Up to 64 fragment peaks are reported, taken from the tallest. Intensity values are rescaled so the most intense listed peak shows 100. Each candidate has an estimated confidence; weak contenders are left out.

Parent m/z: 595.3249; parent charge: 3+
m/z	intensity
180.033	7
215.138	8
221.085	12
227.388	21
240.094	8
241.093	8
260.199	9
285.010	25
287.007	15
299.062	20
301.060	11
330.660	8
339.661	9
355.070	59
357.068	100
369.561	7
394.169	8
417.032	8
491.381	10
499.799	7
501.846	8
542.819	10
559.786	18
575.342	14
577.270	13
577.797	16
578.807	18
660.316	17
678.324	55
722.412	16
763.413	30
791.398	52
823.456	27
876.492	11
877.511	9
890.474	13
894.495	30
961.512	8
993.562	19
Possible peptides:
  RYQETIVATFSDILK (0.99)
Modified residues: none
Formula: C81H130N20O25
Intensity explained: 46%
Backbone bonds with an ion: 8 of 14
Protein: Chorismate mutase (SPD_1151, A0A0H2ZPA2)
Organism: Streptococcus pneumoniae
Order taken from the database: R1-E4, S11-I13, L14-K15
Identified fragments: y2+ at 260.199 | y5+ at 575.342 | y6+ at 722.412 | y7+ at 823.456 | y8+ at 894.495 | y9+ at 993.562 | b4+ at 577.270 | b5+ at 678.324 | b5++ at 339.661 | b6+ at 791.398 | b7+ at 890.474 | b8+ at 961.512 | y8-H2O+ at 876.492 | b5-H2O+ at 660.316 | b5-H2O++ at 330.660 | a6+ at 763.413 | TI internal at 215.138

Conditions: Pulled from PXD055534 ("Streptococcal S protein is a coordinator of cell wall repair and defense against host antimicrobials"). Taxon: Streptococcus pneumoniae D39. The digest was prepared with trypsin. MS/MS acquired on Orbitrap Exploris 480.